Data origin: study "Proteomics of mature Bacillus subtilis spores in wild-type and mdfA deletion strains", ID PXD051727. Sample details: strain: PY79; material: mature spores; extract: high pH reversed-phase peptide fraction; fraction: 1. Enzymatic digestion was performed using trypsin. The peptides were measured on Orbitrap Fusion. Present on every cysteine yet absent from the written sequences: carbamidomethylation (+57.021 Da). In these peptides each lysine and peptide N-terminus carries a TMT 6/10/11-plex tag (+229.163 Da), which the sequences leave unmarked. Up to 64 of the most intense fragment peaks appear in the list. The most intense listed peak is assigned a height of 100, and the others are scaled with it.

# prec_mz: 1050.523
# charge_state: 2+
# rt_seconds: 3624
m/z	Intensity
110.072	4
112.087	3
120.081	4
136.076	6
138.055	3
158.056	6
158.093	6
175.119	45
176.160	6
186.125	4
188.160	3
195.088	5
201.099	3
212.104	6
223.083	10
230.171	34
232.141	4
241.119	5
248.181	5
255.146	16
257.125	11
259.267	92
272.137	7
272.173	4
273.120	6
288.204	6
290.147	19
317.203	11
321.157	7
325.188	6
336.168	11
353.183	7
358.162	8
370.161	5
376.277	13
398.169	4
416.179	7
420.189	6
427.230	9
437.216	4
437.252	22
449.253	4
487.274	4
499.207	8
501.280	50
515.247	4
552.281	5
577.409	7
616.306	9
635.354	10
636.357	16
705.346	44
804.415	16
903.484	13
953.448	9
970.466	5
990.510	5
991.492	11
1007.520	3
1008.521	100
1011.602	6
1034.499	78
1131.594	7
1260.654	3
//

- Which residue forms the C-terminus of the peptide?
  Arginine (R).

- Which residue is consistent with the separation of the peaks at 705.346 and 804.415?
  Subtraction gives 99.069, which matches the residue mass of valine (V) (99.068).

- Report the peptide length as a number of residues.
  The peptide is 17 residues long.

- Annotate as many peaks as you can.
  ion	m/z
y5	501.280
y1	175.119
b4	705.346
whole tag	230.171
y2-NH3	255.146
b5	804.415
b6	903.484
b1	317.203
b8	1131.594
y1-NH3	158.093
internal NAS	273.120
y2	272.173
imm R-NH3	112.087

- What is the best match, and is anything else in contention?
  * SLCDVVLDQPENASAPR (prob. 90%)